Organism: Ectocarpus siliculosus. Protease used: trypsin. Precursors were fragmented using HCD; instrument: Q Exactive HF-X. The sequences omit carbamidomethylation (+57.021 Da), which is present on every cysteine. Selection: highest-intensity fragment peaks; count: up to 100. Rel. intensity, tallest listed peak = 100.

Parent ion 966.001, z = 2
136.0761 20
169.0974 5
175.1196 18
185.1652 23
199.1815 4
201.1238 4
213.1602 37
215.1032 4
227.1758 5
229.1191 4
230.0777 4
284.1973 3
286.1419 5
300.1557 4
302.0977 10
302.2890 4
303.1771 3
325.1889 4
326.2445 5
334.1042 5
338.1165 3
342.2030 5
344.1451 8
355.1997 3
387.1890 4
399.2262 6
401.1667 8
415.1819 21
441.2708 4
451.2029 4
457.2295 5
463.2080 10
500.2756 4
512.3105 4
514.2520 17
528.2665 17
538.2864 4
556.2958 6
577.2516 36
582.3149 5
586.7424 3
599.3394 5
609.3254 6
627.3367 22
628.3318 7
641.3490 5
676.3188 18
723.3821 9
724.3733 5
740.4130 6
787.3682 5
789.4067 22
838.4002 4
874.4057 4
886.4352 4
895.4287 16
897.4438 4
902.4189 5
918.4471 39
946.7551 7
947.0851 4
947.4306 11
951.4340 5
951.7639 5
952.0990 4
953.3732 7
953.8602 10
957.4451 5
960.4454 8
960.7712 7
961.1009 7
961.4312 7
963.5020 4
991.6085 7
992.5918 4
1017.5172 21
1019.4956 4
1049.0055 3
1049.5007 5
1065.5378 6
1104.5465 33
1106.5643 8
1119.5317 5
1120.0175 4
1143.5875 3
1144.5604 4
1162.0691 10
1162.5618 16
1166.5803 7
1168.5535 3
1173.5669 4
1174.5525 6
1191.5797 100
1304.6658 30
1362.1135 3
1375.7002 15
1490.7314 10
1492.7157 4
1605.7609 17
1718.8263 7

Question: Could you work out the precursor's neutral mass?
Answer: It comes to 1929.987 Da, via (m/z − 1.00728) × 2.

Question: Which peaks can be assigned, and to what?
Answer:
y1+ +R: 175.12
y2+ +Q: 303.18
y3+ +C: 463.21
y4+ +N: 577.25
y5+ +V: 676.32
y6+ +L: 789.41
y7+ +E: 918.45
y8+ +V: 1017.52
y9+ +S: 1104.55
y10+ +S: 1191.58
y11+ +I: 1304.67
y12+ +A: 1375.70
y13+ +D: 1490.73
y14+ +D: 1605.76
y15+ +L: 1718.83
b2+ +VL: 213.16
b3+ +L: 326.24
b4+ +D: 441.27
b5+ +D: 556.30
b6+ +A: 627.34
b7+ +I: 740.41
y10-H2O+: 1173.57
y10-NH3+: 1174.55
b5-H2O+: 538.29
b6-H2O+: 609.33
a2+: 185.17
a6+: 599.34
internal-LL-CO: 199.18
internal-IS: 201.12
internal-LL: 227.18
internal-LD: 229.12
internal-DAI: 300.16
internal-DDA: 302.10
internal-LLD: 342.20
internal-LDD: 344.15
internal-DAIS: 387.19
internal-LDDA: 415.18
internal-LLDD: 457.23

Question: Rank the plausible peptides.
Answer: VLLDDAISSVELVNCQR, probability 0.99